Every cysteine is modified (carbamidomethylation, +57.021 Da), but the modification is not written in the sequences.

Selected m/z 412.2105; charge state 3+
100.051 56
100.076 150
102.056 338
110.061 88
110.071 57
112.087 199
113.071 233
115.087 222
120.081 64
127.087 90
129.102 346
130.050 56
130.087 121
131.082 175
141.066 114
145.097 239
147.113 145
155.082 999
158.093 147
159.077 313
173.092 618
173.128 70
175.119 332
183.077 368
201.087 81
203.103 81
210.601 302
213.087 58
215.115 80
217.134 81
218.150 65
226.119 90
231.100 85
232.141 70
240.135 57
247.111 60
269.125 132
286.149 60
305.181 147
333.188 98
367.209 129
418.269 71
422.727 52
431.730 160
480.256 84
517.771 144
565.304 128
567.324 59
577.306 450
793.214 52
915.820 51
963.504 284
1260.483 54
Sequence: EAATERPFTGR
Chance of being right: 99%
Alternatives: -
Modifications: none | Chemical formula: C52H83N17O18 | Mass error: -0.4 ppm | Share of listed intensity explained: 42% | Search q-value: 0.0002 | From protein: Peptide methionine sulfoxide reductase MsrB (pmsR, Q0KBH2) | Location: 24-34 | Observed mass: 1233.610 Da
Ions assigned: [(173.092, "a2"), (577.306, "y5"), (183.077, "b2-H2O"), (102.056, "a1"), (175.119, "y1"), (963.504, "y8"), (112.087, "imm R-NH3"), (431.730, "y7 2+"), (158.093, "y1-NH3"), (517.771, "y9 2+"), (367.209, "y6 2+"), (333.188, "y3"), (480.256, "y4"), (201.087, "b2"), (215.115, "y2-NH3"), (232.141, "y2"), (120.081, "imm F"), (422.727, "y7-H2O 2+")]

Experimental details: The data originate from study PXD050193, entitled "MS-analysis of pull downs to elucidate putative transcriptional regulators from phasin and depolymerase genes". Biological source: Cupriavidus necator H16. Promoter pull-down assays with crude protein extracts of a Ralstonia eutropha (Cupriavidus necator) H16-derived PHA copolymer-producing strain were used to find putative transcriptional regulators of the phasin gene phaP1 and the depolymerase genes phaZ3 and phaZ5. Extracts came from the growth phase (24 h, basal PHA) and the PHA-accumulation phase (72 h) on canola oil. Experimental condition: strain: Re2058/pCB113 (derived from H16); material: promoter pull-down eluate from crude protein extract; medium: mineral salts medium with canola oil and urea; treatment: promoter DNA pull-down. enzyme=trypsin. Instrument | Q Exactive HF. Where isotope peaks gave a fragment's charge, it was converted to its singly charged m/z.